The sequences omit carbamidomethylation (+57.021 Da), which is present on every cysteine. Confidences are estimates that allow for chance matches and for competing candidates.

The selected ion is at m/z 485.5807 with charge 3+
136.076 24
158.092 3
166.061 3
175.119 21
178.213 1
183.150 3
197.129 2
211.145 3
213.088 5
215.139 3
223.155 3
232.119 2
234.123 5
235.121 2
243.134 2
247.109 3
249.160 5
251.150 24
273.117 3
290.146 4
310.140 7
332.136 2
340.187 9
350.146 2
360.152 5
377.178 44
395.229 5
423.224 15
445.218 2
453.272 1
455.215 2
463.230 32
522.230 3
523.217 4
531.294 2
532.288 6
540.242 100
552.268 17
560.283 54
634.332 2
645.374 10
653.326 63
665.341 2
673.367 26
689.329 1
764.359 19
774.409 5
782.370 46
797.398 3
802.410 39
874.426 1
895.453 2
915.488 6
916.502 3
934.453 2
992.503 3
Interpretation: LHPDPLELYSDR
ID confidence: very strong, 99%
Other contenders: none
Modified residues: none
Molecular formula: C65H99N17O21
Intensity explained: 92%
Bonds covered: 9 of 11
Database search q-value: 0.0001
Precursor neutral mass: 1453.720 Da
Explained peaks: y4 (540.24) | y5 (653.33) | b5 (560.28) | y6 (782.37) | y3 (377.18) | b7 (802.41) | b4 (463.23) | b6 (673.37) | imm Y (136.08) | b2 (251.15) | y1 (175.12) | y6-H2O (764.36) | int. PDPLE (552.27) | int. PDPL (423.22) | a6 (645.37) | int. PLE (340.19) | int. PDP (310.14) | a5 (532.29) | b8 (915.49) | int. PD (213.09) | y3-NH3 (360.15) | y2 (290.15) | y4-NH3 (523.22) | int. PL-CO (183.15) | y2-NH3 (273.12) | y1-NH3 (158.09) | a2 (223.16) | int. PL (211.15) | y8 (992.50) | int. LE-CO (215.14) | y4-H2O (522.23) | int. LE (243.13) | y7 (895.45) | b4-H2O (445.22) | int. HPD (350.15) | b4 2+ (232.12) | int. HP (235.12) | int. DPLE (455.22) | int. PLEL (453.27)

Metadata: Species listed for the study: Spodoptera frugiperda and Trichoplusia ni. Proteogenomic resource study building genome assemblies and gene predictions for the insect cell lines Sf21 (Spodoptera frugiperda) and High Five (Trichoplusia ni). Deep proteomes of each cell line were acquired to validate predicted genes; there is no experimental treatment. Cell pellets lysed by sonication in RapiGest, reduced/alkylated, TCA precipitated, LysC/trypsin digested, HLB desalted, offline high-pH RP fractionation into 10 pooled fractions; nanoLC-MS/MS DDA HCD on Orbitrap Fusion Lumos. Sample details: strain: High Five; material: cells; extract: tryptic peptides, high pH reversed-phase prefractionated; method: MaxQuant Andromeda peak list, HCD FTMS. Digest: trypsin. Peaks come from MaxQuant's processed lists, in which most multiply charged fragments are given as 1+.